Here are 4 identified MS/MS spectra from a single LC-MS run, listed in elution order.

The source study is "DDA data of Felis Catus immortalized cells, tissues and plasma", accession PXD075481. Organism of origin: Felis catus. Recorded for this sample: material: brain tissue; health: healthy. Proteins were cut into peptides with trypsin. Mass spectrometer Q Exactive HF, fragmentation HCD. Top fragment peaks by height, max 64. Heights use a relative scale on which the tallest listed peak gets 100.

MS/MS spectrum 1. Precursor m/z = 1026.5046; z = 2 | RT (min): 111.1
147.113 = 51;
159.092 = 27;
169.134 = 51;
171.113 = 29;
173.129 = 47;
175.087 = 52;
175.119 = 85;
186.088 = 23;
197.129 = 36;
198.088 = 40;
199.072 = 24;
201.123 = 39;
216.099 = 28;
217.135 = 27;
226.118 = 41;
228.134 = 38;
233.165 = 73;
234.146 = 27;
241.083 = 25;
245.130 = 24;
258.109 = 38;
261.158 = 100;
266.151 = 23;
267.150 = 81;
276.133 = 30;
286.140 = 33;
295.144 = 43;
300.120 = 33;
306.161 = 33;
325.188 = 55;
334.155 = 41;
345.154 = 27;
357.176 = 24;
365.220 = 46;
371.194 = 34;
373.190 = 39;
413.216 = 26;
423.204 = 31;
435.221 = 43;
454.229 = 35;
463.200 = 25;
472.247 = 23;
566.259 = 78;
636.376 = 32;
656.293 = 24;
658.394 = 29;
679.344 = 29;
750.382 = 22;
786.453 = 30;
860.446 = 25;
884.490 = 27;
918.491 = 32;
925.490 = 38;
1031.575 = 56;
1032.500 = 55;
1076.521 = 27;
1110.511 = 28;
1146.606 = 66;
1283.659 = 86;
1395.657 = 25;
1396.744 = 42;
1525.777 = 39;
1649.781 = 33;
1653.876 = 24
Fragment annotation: {"y1+": 175.119, "y8+": 918.491, "y9+": 1031.575, "y10+": 1146.606, "y11+": 1283.659, "y12+": 1396.744, "y13+": 1525.777, "y16++": 925.490, "b3+": 300.120, "b6+": 656.293, "internal PVQ": 325.188, "internal VQE": 357.176, "internal QEL": 371.194, "internal PVQE": 454.229}
Rank 1: SDPVQELHDLAEITTLDR
ID confidence: 99%
Modifications: none
Calculated monoisotopic mass: 2051.0171 Da
Cleavages seen: 9 of 17
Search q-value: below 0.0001

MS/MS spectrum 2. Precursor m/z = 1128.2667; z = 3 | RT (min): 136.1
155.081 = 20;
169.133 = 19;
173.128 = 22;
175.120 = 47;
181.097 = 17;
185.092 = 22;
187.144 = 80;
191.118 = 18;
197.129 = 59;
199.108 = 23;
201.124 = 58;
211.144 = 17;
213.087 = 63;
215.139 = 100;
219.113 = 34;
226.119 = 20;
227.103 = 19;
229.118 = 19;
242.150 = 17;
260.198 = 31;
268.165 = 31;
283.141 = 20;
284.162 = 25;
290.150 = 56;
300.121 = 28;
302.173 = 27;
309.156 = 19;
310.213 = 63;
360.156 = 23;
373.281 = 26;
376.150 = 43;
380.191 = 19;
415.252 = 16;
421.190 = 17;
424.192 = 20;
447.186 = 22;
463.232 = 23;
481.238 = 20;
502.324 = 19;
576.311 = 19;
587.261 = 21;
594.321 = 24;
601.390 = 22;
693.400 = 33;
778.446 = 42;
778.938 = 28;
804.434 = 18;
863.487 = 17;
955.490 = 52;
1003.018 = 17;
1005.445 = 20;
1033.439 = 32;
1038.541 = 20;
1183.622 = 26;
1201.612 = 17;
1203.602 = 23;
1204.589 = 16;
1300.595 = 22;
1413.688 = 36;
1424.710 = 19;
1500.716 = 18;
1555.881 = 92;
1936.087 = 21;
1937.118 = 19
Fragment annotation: {"y2+": 260.198, "y3+": 373.281, "y3++": 187.144, "y4+": 502.324, "y5+": 601.390, "y7+": 863.487, "y14+": 1555.881, "y14++": 778.446, "b2+": 215.139, "b4+": 415.252, "b2-H2O+": 197.129, "b3-H2O+": 310.213, "internal PGI": 268.165, "internal PNA": 283.141, "internal TIS-H2O": 284.162, "internal SPD": 300.121, "internal TIS": 302.173, "internal PPN": 309.156, "internal PDY": 376.150, "internal PPNA": 380.191, "internal PDYA": 447.186, "internal PPNAT": 481.238, "internal PPNATL": 594.321}
Rank 1: LTISPDYAYGATGHPGIIPPNATLVFDVELLK
ID confidence: 90%
Modifications: none
Calculated monoisotopic mass: 3381.7860 Da
Cleavages seen: 8 of 31
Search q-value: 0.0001

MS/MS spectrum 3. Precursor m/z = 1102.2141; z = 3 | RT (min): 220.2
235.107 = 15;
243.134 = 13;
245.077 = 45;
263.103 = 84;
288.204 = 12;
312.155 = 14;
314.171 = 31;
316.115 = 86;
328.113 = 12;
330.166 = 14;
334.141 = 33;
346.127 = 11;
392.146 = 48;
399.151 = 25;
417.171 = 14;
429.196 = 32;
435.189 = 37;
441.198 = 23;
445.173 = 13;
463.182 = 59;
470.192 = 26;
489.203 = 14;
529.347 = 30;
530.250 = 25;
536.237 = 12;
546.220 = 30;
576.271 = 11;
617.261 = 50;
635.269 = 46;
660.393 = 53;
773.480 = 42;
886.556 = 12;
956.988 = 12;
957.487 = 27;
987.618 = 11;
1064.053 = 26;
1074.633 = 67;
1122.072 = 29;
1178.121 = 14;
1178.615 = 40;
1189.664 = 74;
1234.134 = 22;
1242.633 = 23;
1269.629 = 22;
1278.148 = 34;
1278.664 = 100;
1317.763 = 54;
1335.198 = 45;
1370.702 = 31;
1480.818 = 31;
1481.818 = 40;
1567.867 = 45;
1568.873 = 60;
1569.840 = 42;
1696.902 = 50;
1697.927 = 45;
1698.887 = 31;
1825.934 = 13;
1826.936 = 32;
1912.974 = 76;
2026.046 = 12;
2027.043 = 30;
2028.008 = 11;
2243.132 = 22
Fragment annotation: {"y2+": 288.204, "y4+": 529.347, "y13+": 1569.840, "y14+": 1698.887, "b4+": 435.189, "b6+": 635.269, "b5-H2O+": 546.220, "b6-H2O+": 617.261}
Rank 1: TAFDEAIAELDTLSEESYKDSTLVM[Oxidation]QLLR
ID confidence: 90%
Modifications: oxidation on M25
Calculated monoisotopic mass: 3303.6068 Da
Cleavages seen: 6 of 28
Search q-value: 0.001

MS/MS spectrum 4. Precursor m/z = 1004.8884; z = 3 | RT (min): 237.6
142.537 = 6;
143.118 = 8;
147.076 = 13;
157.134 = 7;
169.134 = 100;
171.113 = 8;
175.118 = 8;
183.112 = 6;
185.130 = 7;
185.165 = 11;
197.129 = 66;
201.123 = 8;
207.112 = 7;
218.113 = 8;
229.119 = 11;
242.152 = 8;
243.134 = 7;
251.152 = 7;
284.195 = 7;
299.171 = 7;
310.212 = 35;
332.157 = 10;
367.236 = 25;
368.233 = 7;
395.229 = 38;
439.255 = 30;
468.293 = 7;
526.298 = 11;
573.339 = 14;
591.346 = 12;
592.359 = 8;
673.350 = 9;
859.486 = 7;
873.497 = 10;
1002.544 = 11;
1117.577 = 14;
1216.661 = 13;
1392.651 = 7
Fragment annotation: {"y1+": 147.076, "y2+": 218.113, "y3+": 332.157, "y5+": 573.339, "y9+": 1002.544, "y10+": 1117.577, "y11+": 1216.661, "b3+": 299.171, "b4-NH3+": 395.229, "b6-NH3+": 591.346, "internal GLL": 284.195, "internal LPV": 310.212, "internal PVLE": 439.255}
Rank 1: QGLLPVLESFKVGLMAIVDEATKKLNAQ
ID confidence: 90%
Modifications: none
Calculated monoisotopic mass: 3011.6729 Da
Cleavages seen: 8 of 27
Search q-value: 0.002